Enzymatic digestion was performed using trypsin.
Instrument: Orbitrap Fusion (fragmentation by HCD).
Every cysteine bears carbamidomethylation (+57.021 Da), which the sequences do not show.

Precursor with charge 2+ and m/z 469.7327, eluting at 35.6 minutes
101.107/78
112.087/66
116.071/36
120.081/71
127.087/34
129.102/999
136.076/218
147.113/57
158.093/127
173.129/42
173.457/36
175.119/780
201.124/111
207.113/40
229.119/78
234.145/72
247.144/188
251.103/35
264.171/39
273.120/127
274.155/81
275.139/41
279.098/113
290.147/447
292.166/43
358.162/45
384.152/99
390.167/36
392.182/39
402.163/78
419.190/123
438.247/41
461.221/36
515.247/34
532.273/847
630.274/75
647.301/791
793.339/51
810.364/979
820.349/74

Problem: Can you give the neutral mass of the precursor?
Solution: Multiplying (m/z − 1.00728) by 2 gives a neutral mass of 937.451 Da.

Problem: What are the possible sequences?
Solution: KYDIEDR
Confidence: near certain
Alternative assignments: none

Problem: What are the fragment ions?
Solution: 175.119 (y1); 290.147 (y2); 419.190 (y3); 532.273 (y4); 647.301 (y5); 810.364 (y6); 292.166 (b2); 158.093 (y1-NH3); 273.120 (y2-NH3); 402.163 (y3-NH3); 515.247 (y4-NH3); 630.274 (y5-NH3); 793.339 (y6-NH3); 274.155 (b2-H2O); 275.139 (b2-NH3); 390.167 (b3-NH3); 101.107 (a1); 264.171 (a2); 461.221 (p-NH3²⁺); 201.124 (internal-DI-CO); 229.119 (internal-DI); 251.103 (internal-YD-CO); 279.098 (internal-YD); 358.162 (internal-DIE); 392.182 (internal-YDI); 112.087 (imm R-NH3); 136.076 (imm Y)

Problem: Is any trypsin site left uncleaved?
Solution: Total missed: 1 (after K1).